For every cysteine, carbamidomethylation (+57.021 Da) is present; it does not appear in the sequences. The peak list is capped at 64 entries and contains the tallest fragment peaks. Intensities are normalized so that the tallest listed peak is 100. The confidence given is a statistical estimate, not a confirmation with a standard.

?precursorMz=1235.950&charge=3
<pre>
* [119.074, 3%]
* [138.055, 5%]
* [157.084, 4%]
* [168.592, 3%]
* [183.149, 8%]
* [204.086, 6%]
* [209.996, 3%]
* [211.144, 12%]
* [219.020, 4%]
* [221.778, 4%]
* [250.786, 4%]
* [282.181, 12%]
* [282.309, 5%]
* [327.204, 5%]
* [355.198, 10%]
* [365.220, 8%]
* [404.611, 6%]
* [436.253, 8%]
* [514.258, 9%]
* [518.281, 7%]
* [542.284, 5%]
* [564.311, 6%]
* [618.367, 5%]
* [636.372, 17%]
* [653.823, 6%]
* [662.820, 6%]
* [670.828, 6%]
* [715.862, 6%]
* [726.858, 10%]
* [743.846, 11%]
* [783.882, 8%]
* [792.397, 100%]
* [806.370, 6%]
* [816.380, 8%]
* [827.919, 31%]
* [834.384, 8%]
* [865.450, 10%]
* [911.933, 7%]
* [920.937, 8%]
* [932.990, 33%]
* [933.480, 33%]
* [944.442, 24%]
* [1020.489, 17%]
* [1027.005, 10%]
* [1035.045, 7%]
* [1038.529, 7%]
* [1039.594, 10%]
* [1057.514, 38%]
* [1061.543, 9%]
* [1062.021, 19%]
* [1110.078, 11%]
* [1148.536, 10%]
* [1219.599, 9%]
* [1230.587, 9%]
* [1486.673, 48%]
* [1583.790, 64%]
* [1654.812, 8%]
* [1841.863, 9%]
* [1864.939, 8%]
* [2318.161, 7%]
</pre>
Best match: RLEDSSQQLGDQEPLGSPLAPGPLAQSVDSNKEEL picked at isotope +1, high, 90%
Formula: C156H254N44O60 | Matched intensity: 69% | Bond coverage: 13 of 34 | Taxon: Homo sapiens | Order taken from the database: R1-D4, S5-Q7, G10-E13, P14-S17, P18-L19, P21-L24, S27-V28, D29-N31, K32-L35
Assigned peaks: 518.28 (y(4)) | 834.38 (y(7)) | 1020.49 (y(9)) | 1148.54 (y(10)) | 1219.60 (y(11)) | 1583.79 (y(15)) | 792.40 (y(15)²⁺) | 1654.81 (y(16)) | 827.92 (y(16)²⁺) | 1864.94 (y(18)) | 932.99 (y(18)²⁺) | 1110.08 (y(22)²⁺) | 514.26 (b(4)) | 816.38 (b(7)) | 944.44 (b(8)) | 1057.51 (b(9)) | 1486.67 (b(13)) | 743.85 (b(13)²⁺) | 920.94 (b(17)²⁺) | 1061.54 (b(20)²⁺) | 783.88 (y(15)-NH3²⁺) | 911.93 (b(17)-H2O²⁺) | 183.15 (internal-PL-CO) | 211.14 (internal-PL) | 282.18 (internal-PLA) | 355.20 (internal-PLGS) | 365.22 (internal-PGPL) | 436.25 (internal-PLAPG) | 564.31 (internal-PGPLAQ)

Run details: The sample comes from Homo sapiens. Fragmentation = HCD.